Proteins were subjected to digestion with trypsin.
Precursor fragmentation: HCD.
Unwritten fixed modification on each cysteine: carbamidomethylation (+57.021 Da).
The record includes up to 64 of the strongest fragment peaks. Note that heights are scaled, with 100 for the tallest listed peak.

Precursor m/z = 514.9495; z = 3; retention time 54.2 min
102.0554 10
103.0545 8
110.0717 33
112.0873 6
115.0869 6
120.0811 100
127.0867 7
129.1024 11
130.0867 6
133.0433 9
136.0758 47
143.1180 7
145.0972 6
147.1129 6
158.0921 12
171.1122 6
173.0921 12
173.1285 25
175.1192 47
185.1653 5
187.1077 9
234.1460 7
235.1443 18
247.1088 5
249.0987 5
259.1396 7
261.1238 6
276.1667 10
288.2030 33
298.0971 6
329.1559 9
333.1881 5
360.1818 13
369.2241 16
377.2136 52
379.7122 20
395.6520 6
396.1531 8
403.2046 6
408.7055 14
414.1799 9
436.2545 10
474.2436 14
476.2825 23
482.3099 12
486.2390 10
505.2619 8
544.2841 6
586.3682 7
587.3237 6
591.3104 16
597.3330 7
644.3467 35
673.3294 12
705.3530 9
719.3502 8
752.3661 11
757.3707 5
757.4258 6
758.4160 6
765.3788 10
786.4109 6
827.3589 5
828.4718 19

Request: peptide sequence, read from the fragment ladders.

The precursor m/z of 514.9495 at charge 3+ translates to a neutral mass of 1541.827 Da.

Here is the y series, read from the C-terminus and starting from water plus a proton (19.018):
y1 175.1192: +156.1014 = R
y3 403.2046: +228.0854 = a mass that would fit M + P, or N + N
y4 474.2436: +71.0390 = A
y5 587.3237: +113.0801 = L/I
y6 644.3467: +57.0230 = G
y7 757.4258: +113.0791 = L/I
From the last y ion to the intact peptide (MH+): 785.41 = a gap of unknown composition

Start at 1.007 (a proton) and follow the b series from the N-terminus:
b 544.2841: +543.2768 = a gap of unknown composition
b 673.3294: +129.0453 = E
b 786.4109: +113.0815 = L/I

Together the steps give [543.2768 Da]ELLGLA[228.0854 Da]R, with each open stretch written as its mass. Read L as L or I.

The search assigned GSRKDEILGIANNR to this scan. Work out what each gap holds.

- GSRKD: calculated 543.277, observed 543.2768
- NN: calculated 228.086, observed 228.0854
Calculated mass 1541.827 Da; observed 1541.827 Da.

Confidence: 0.99
Peaks accounted for:
102.06 → E immonium
112.09 → R-NH3 immonium
158.09 → y1-NH3
175.12 → y1
403.20 → y3
474.24 → y4
544.28 → b5
587.32 → y5
644.35 → y6
673.33 → b6
757.43 → y7
758.42 → a7
786.41 → b7
Probably co-isolated: FEHCNFNDVTTR, 3+, precursor 513.89. Ions: y2 276.17, y3 377.21, b3 414.18, y4 476.28, y5 591.31, y6 705.35